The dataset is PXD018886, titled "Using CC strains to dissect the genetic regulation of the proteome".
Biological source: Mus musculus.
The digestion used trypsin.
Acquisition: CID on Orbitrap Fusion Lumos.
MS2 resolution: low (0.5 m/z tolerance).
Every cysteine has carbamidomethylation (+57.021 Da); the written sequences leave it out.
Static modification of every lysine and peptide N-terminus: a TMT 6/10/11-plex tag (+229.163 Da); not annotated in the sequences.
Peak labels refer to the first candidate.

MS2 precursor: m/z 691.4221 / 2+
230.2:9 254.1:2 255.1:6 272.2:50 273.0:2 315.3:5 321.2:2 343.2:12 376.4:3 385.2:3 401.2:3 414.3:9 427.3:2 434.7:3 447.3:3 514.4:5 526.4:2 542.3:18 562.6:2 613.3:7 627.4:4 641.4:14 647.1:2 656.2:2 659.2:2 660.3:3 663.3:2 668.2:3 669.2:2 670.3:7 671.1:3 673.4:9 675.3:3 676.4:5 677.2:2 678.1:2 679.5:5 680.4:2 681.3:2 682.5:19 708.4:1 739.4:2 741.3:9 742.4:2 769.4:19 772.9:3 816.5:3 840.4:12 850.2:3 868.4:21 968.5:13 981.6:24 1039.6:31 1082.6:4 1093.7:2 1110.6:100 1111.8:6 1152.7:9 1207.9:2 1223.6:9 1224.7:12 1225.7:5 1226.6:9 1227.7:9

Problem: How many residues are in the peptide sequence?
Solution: Number of residues: 10.

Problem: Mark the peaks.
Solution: y2 (272.2); y3 (401.2); y6 (741.3); y7 (840.4); y8 (968.5); y9 (1039.6); b1 (343.2); b2 (414.3); b3 (542.3); b4 (641.4); b5 (769.4); b6 (868.4); b7 (981.6); b8 (1110.6); y2-H2O (254.1); y2-NH3 (255.1); b8-NH3 (1093.7); a1 (315.3); a8 (1082.6); prec-H2O^2 (682.5); y6 M+1 (742.4); b8 M+1 (1111.8)

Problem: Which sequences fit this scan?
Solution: LAQVQVLEPR - 0.99